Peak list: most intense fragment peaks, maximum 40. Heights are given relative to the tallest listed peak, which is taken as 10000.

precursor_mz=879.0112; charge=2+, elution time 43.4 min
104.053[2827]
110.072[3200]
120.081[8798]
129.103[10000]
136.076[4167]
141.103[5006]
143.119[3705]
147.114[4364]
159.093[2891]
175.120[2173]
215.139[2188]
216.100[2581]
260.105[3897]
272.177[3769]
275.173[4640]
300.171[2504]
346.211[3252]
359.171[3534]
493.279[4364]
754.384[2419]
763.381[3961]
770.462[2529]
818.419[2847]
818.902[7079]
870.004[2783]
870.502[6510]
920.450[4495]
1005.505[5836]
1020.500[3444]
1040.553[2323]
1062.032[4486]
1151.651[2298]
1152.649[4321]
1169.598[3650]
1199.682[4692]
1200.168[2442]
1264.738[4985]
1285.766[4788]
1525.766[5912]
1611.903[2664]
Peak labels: y1 +K at 147.114, y3 +GA at 275.173, y4 +A at 346.211, y5 +F at 493.279, y12 at 1285.766, b2 +GW[Oxidation] at 260.105, b3 +V at 359.171, b10 at 1151.651, b11 +I at 1264.738, y1-H2O at 129.103, precursor-H2O 2+ at 870.004, precursor-NH3 2+ at 870.502, F immonium at 120.081, W immonium at 159.093
Best match: GW[Oxidation]VLPVRDVLIFAGAK
Confidence in the match: moderate

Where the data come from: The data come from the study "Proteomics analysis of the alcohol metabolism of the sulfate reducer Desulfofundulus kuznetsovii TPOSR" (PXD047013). Organism: Desulfofundulus sp. TPOSR. Sample details: strain: TPOSR (DSM 110707); genome: GCF_011393055.1; material: cells; treatment: lactate (20 mM) as electron donor; time: mid-exponential phase. Digest: trypsin. Spectra from Orbitrap Exploris 480, fragmentation method HCD.